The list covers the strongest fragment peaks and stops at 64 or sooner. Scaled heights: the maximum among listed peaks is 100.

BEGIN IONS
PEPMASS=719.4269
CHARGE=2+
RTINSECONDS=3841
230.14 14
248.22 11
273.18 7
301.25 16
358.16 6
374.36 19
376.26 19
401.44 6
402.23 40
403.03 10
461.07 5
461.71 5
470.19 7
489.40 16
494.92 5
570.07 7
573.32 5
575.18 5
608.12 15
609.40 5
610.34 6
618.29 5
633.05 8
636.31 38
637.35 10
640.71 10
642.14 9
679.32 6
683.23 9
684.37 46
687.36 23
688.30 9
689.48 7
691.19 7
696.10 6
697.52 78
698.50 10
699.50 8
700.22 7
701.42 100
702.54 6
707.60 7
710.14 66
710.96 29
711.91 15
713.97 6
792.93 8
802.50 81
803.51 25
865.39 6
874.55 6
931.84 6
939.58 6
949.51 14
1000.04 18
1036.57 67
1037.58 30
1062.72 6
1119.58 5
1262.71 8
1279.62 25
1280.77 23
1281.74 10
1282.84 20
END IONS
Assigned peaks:
y1: 376.26
y2: 489.40
y5: 802.50
y6: 939.58
y6^2: 470.19
y7: 1036.57
b1: 301.25
b2: 402.23
b4: 636.31
b7: 949.51
b8: 1062.72
y4-H2O: 687.36
y8-H2O: 1119.58
a1: 273.18
a2: 374.36
prec-H2O^2: 710.14
b4 13C: 637.35
y4-H2O 13C: 688.30
y5 13C: 803.51
y7 13C: 1037.58
ID: [+229.1629]-ATPHPSELK[+229.1629] 99%
PTMs: a TMT 6/10/11-plex tag on the N-terminus and a TMT 6/10/11-plex tag on K9 | Elemental formula: C59[13C]8H110N14[15N]2O18 | Calculated monoisotopic mass: 1436.8393 Da | Bonds covered: 6 of 8 | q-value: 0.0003 | From protein: Protein scribble homolog (SCRIB, Q14160) | Location: 474-482 | Precursor neutral mass: 1436.839 Da

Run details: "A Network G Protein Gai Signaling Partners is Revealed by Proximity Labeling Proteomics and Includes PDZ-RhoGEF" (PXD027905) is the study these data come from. Biological source: Homo sapiens. Proteins were subjected to digestion with trypsin. Mass spectrometer Orbitrap Fusion, fragmentation CID. Fragment m/z values are accurate only to about 0.5.